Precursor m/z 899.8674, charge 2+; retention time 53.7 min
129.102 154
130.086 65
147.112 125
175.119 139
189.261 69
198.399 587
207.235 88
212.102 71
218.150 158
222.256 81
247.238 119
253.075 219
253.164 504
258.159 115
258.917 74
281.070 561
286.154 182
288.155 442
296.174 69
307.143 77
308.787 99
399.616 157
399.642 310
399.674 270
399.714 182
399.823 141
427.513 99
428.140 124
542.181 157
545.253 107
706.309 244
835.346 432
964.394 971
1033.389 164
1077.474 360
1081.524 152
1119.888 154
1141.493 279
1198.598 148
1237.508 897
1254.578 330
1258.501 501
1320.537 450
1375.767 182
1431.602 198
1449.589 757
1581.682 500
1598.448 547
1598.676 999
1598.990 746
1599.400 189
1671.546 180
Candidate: VWEM(+15.99)C(+57.02)IEEGC(+57.02)WQR
Conf.: very strong, 99%
Modified residues: oxidation on M4, carbamidomethylation on C5 and carbamidomethylation on C10 | Molecular formula: C76H111N21O24S3 | Monoisotopic mass: 1797.7273 Da | Explained intensity: 30% | Backbone bonds with an ion: 7 of 12 | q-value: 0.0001 | Precursor neutral mass: 1797.720 Da | Residues whose order the peaks leave open: V1-W2, E3-M4, G9-Q12
Fragment assignments: 175.12 -> y1, 258.16 -> a2, 286.15 -> b2, 706.31 -> y5, 835.35 -> b6, 964.39 -> b7, 1077.47 -> y8, 1237.51 -> y9, 1320.54 -> y10-CH4SO, 1449.59 -> y11-CH4SO

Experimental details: Sample organism: Schistosoma mansoni. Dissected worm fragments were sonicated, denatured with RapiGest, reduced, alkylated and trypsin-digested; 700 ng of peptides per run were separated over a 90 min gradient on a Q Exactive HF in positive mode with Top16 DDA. The sample: material: esophageal fragment of adult worm; time: adult, 45 days after mouse infection. Protease for the digest: trypsin. Spectra were acquired on Q Exactive HF.